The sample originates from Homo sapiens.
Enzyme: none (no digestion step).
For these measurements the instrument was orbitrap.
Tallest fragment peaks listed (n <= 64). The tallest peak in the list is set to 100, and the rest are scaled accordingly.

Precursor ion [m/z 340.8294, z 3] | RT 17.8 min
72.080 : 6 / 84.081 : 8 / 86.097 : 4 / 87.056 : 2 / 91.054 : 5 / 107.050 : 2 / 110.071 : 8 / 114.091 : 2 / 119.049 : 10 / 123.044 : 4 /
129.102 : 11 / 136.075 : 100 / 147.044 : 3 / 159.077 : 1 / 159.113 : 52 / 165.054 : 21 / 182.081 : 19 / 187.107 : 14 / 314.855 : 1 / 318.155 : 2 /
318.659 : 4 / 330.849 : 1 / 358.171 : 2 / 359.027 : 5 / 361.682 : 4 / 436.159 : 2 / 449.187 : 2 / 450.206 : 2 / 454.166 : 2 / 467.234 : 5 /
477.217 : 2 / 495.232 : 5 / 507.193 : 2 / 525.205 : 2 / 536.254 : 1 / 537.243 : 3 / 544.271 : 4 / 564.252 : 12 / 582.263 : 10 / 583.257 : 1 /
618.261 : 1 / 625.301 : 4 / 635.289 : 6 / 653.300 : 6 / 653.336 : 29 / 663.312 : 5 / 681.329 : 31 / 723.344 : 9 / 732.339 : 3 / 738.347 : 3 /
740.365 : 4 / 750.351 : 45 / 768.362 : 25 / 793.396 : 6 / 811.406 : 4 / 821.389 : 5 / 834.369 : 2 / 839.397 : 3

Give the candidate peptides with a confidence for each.
SVKNDHSAY 99%

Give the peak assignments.
immonium V = 72.080, immonium K-NH3 = 84.081, immonium N = 87.056, immonium H = 110.071, immonium Y = 136.075, internal SA = 159.077, a2 = 159.113, y1 = 182.081, b2 = 187.107, internal KND = 358.171, internal NDHS = 454.166, internal KNDH = 495.232, b5 = 544.271, a6 = 653.336, b6-H2O = 663.312, b6 = 681.329, a7 = 740.365, b7-H2O = 750.351, b7 = 768.362, a8 = 811.406, b8-H2O = 821.389, y7 = 834.369, b8 = 839.397

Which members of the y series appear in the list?
y1 and y7.

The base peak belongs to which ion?
m/z 136.075 represents immonium Y, namely the immonium ion of tyrosine.

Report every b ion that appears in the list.
b2, b5, b6, b7 and b8.

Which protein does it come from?
Cytoplasmic FMR1-interacting protein 1 (CYFIP1, Q7L576), residues 180 to 188; number of other genes with the same peptide: 1.